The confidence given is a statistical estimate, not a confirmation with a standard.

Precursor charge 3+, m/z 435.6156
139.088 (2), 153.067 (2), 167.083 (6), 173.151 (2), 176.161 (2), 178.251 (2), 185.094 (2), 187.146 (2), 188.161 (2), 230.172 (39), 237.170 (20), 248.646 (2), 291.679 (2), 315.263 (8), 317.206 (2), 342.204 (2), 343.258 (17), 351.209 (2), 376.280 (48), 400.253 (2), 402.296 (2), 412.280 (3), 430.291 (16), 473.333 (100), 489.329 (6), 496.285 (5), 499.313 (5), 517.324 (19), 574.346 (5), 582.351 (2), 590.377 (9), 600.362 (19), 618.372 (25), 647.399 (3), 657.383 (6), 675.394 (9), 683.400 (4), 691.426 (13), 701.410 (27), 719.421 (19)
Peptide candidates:
- [TMT6plex]-LSSTTIPK[TMT6plex] (confidence 99%)
Modifications: a TMT 6/10/11-plex tag on the N-terminus and a TMT 6/10/11-plex tag on K8; Precursor mass error: +10.2 ppm; Matched intensity: 86%; Cleavages seen: 7 of 7; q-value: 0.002; Protein's organism: Desulfitobacterium hafniense; Residues the ladder does not order: none
What each peak is:
139.088 2 none
153.067 2 none
167.083 6 none
173.151 2 none
176.161 2 none
178.251 2 none
185.094 2 none
187.146 2 none
188.161 2 none
230.172 39 cleaved tag
237.170 20 y2++
248.646 2 none
291.679 2 none
315.263 8 a1
317.206 2 none
342.204 2 none
343.258 17 b1
351.209 2 none
376.280 48 y1
400.253 2 none
402.296 2 a2
412.280 3 b2-H2O
430.291 16 b2
473.333 100 y2
489.329 6 a3
496.285 5 none
499.313 5 b3-H2O
517.324 19 b3
574.346 5 none
582.351 2 none
590.377 9 a4
600.362 19 b4-H2O
618.372 25 b4
647.399 3 none
657.383 6 none
675.394 9 none
683.400 4 none
691.426 13 a5
701.410 27 b5-H2O
719.421 19 b5

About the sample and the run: The biological material was derived from Desulfitobacterium hafniense DCB-2. Sample conditions: strain: DCB-2; material: cells; extract: OFF-Gel peptide fraction; fraction: 12. enzyme=trypsin. Data were collected with HCD fragmentation on Orbitrap Fusion Lumos.